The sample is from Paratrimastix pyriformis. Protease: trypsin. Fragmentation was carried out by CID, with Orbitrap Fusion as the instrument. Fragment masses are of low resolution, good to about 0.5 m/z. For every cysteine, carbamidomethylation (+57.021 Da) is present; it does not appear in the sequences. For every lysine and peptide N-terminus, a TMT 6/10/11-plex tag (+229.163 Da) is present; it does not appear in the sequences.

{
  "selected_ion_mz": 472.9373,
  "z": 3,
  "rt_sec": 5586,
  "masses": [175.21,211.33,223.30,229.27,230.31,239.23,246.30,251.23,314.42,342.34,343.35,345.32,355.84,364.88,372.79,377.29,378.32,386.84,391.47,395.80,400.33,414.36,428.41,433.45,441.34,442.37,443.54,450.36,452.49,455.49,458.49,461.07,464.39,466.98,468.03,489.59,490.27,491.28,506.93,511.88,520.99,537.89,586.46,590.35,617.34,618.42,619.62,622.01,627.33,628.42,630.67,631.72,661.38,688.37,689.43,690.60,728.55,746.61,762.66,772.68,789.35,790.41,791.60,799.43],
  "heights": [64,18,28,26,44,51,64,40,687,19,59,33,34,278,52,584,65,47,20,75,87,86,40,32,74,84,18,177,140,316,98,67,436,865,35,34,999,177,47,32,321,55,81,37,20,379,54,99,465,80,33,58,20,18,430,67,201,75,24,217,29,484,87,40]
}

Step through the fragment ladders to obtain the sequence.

For precursor m/z 472.9373 and charge 3+: neutral mass 1415.790 Da.

y ions read from the C-terminal end; the starting point is water plus a proton (19.018):
y1 175.21: +156.19 = R
y3 377.29: +202.08 = a gap that fits A + M, or D + S, or T + T (order open)
y4 490.27: +112.98 = L/I
y5 627.33: +137.06 = H
y6 728.55: +101.22 = T
y7 799.43: +70.88 = A
Remainder from the last y ion to MH+: 617.37 = an open gap

The b series goes from the N-terminus, and its starting value is a proton (1.007):
b1 343.35: +342.34 = L/I with the terminal +229.16
b2 414.36: +71.01 = A
b4 618.42: +204.06 = a gap that fits F + G, or G + M(+15.99) (order open)
b5 689.43: +71.01 = A
b6 790.41: +100.98 = T

From these steps alone: LA[204.06 Da]ATHL[202.08 Da]R. I and L are not distinguished.

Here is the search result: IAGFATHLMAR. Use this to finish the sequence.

- GF: calculated 204.090, observed 204.06
- MA: calculated 202.078, observed 202.08
Calculated mass 1415.791 Da; observed 1415.790 Da.

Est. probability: 99%
Fragment assignments: 175.21 is y1+; 314.42 is y5++; 343.35 is b1+; 345.32 is b5++; 364.88 is y6++; 377.29 is y3+; 378.32 is y3+ M+1; 395.80 is b6++; 400.33 is y7++; 414.36 is b2+; 455.49 is b7-H2O++; 464.39 is b7++; 466.98 is prec-H2O+++; 490.27 is y4+; 491.28 is y4+ M+1; 520.99 is b8++; 537.89 is y10++; 586.46 is b9++; 618.42 is b4+; 622.01 is b10++; 627.33 is y5+; 628.42 is y5+ M+1; 689.43 is b5+; 690.60 is b5+ M+1; 728.55 is y6+; 790.41 is b6+; 791.60 is b6+ M+1; 799.43 is y7+